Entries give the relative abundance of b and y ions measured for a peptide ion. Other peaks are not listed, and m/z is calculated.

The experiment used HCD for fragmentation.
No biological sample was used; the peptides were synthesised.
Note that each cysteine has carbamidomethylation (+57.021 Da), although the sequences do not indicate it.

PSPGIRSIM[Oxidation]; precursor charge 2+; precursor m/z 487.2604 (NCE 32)
  166.053  19.0 "y1"
  185.092  37.0 "b2"
  395.218  100.0 "y7²⁺"
  438.734  6.0 "y8²⁺"
  522.270  6.0 "y4"
  635.354  6.0 "y5"
  692.376  36.0 "y6"
  695.383  1.0 "b7"
  789.429  86.0 "y7"
  808.468  1.0 "b8"
  876.461  27.0 "y8"

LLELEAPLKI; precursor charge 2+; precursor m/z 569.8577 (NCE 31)
  132.102  4.0 "y1"
  227.175  55.0 "b2"
  260.197  25.0 "y2"
  356.218  24.0 "b3"
  470.334  60.0 "y4"
  541.371  31.0 "y5"
  670.413  29.0 "y6"
  783.497  48.0 "y7"
  912.540  100.0 "y8"
  1025.624  23.0 "y9"

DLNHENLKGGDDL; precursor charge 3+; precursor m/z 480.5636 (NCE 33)
  132.102  100.0 "y1"
  229.118  27.0 "b2"
  247.129  12.0 "y2"
  343.161  4.0 "b3"
  480.220  10.0 "b4"
  482.746  3.0 "b8²⁺"
  511.257  8.0 "b9²⁺"
  539.767  18.0 "b10²⁺"
  549.265  4.0 "y10²⁺"
  597.281  33.0 "b11²⁺"
  604.294  6.0 "y6"
  606.286  6.0 "y11²⁺"
  609.263  18.0 "b5"
  654.794  56.0 "b12²⁺"
  723.306  24.0 "b6"
  836.390  31.0 "b7"
  960.463  1.0 "y9"
  964.485  3.0 "b8"

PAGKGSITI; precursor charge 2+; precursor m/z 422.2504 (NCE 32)
  132.102  61.0 "y1"
  169.097  34.0 "b2"
  226.119  14.0 "b3"
  233.150  100.0 "y2"
  306.179  5.0 "b7²⁺"
  354.214  35.0 "b4"
  356.703  10.0 "b8²⁺"
  411.235  11.0 "b5"
  498.267  28.0 "b6"
  611.351  31.0 "b7"
  618.382  4.0 "y6"
  675.404  28.0 "y7"
  712.399  25.0 "b8"
  746.441  57.0 "y8"

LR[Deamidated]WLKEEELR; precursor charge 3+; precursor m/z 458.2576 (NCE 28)
  175.119  5.0 "y1"
  271.176  9.0 "b2"
  288.203  15.0 "y2"
  402.217  23.0 "y6²⁺"
  417.246  6.0 "y3"
  457.256  3.0 "b3"
  458.759  19.0 "y7²⁺"
  543.285  11.0 "b8²⁺"
  546.288  12.0 "y4"
  551.798  100.0 "y8²⁺"
  599.827  3.0 "b9²⁺"
  630.341  8.0 "y9²⁺"
  675.331  34.0 "y5"
  803.426  34.0 "y6"
  916.510  14.0 "y7"

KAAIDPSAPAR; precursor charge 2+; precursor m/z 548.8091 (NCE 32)
  175.119  4.0 "y1"
  200.139  5.0 "b2"
  271.176  6.0 "b3"
  299.669  2.0 "y6²⁺"
  343.209  3.0 "y3"
  384.261  7.0 "b4"
  414.246  2.0 "y4"
  499.287  19.0 "b5"
  501.278  3.0 "y5"
  598.331  100.0 "y6"
  713.358  22.0 "y7"
  754.409  2.0 "b8"
  826.442  9.0 "y8"
  897.479  20.0 "y9"
  968.516  16.0 "y10"

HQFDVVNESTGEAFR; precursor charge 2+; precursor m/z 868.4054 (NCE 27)
  175.119  9.0 "y1"
  266.125  80.0 "b2"
  322.187  4.0 "y2"
  393.224  7.0 "y3"
  413.193  11.0 "b3"
  528.220  18.0 "b4"
  555.265  1.0 "y10²⁺"
  579.289  7.0 "y5"
  627.289  20.0 "b5"
  680.336  6.0 "y6"
  726.357  13.0 "b6"
  767.368  19.0 "y7"
  799.876  8.0 "y14²⁺"
  840.400  4.0 "b7"
  896.411  13.0 "y8"
  969.442  5.0 "b8"
  1010.454  40.0 "y9"
  1056.474  2.0 "b9"
  1109.522  42.0 "y10"
  1208.591  24.0 "y11"
  1323.618  30.0 "y12"
  1343.586  3.0 "b12"
  1470.686  100.0 "y13"
  1561.692  3.0 "b14"
  1598.745  15.0 "y14"

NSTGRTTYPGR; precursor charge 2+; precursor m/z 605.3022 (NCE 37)
  175.119  100.0 "y1"
  202.082  25.0 "b2"
  232.140  5.0 "y2"
  329.193  75.0 "y3"
  454.241  9.0 "y8²⁺"
  492.257  25.0 "y4"
  504.765  8.0 "y9²⁺"
  516.253  20.0 "b5"
  548.281  10.0 "y10²⁺"
  593.304  33.0 "y5"
  617.300  6.0 "b6"
  694.352  60.0 "y6"
  718.348  14.0 "b7"
  881.411  50.0 "b8"
  1035.485  28.0 "b10"